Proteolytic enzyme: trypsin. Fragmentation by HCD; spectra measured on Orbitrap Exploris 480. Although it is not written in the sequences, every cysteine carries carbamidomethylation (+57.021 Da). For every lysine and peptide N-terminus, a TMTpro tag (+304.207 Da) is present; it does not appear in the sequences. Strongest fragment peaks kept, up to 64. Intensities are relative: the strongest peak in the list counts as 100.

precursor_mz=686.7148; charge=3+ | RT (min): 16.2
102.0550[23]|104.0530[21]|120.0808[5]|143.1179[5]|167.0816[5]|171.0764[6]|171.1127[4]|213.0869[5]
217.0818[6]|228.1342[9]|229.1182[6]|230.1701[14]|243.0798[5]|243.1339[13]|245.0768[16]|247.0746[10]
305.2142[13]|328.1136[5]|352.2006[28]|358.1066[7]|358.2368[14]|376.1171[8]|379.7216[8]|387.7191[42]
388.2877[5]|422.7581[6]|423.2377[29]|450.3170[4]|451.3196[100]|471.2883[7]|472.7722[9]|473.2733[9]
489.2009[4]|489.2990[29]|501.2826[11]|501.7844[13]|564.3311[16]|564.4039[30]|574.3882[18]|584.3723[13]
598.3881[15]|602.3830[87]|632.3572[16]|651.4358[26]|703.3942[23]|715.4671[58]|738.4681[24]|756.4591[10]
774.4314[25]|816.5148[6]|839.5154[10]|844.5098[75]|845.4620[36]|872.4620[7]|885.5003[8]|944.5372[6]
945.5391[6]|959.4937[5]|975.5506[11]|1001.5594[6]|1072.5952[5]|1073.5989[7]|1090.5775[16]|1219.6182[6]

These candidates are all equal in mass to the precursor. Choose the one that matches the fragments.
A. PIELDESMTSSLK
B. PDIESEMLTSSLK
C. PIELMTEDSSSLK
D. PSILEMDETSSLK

PSILEMDETSSLK (D).

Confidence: very strong, 99%
Ions assigned:
102.0550: Imm-E
104.0530: Imm-M
217.0818: internal DE-28
243.1339: internal LE
245.0768: internal DE
247.0746: internal MD
305.2142: intact tag
358.1066: internal EMD-18
376.1171: internal EMD
451.3196: y1
471.2883: b2-18
489.2009: internal LEMD
489.2990: b2
564.4039: y2
574.3882: a3
584.3723: b3-18
602.3830: b3
651.4358: y3
715.4671: b4
738.4681: y4
816.5148: a5
839.5154: y5
844.5098: b5
975.5506: b6
1090.5775: b7
1219.6182: b8